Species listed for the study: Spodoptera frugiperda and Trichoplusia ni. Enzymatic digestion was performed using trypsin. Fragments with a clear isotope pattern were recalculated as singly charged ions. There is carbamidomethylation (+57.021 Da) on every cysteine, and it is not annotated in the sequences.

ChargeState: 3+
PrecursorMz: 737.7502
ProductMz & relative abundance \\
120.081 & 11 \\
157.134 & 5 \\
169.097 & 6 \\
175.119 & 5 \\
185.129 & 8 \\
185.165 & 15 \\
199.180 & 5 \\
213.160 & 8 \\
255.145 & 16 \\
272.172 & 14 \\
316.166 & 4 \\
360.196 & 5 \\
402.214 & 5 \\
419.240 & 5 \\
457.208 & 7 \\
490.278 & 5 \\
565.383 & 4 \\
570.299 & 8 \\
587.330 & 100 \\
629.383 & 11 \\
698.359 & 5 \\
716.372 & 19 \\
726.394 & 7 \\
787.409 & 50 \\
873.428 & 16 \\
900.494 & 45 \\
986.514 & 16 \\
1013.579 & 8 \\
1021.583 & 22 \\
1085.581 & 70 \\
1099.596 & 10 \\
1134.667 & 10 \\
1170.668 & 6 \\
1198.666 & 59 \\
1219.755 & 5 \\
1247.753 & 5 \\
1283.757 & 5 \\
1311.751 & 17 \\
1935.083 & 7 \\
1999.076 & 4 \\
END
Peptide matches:
- VLM(+15.99)LRPPFDLILAEPAFPR (0.99)
Molecular formula: C105H167N25O25S | Backbone bonds with an ion: 13 of 18 | Stretches of unproven order: V1-L2, L4-R5, P6-D9
Peak annotations: 120.081 = immonium F, 157.134 = int(LA-28), 169.097 = int(PA), 175.119 = y1, 185.129 = int(LA), 185.165 = a2, 213.160 = b2, 255.145 = y2-17, 272.172 = y2, 316.166 = int(PAF), 360.196 = b3, 402.214 = y3-17, 419.240 = y3, 457.208 = int(PPFD), 490.278 = y4, 565.383 = b5-64, 570.299 = y5-17, 587.330 = y5, 629.383 = b5, 698.359 = y6-18, 716.372 = y6, 787.409 = y7, 900.494 = y8, 1013.579 = y9, 1021.583 = b9-64, 1085.581 = b9, 1134.667 = b10-64, 1170.668 = a10, 1198.666 = b10, 1247.753 = b11-64, 1283.757 = a11, 1311.751 = b11, 1935.083 = y17-64, 1999.076 = y17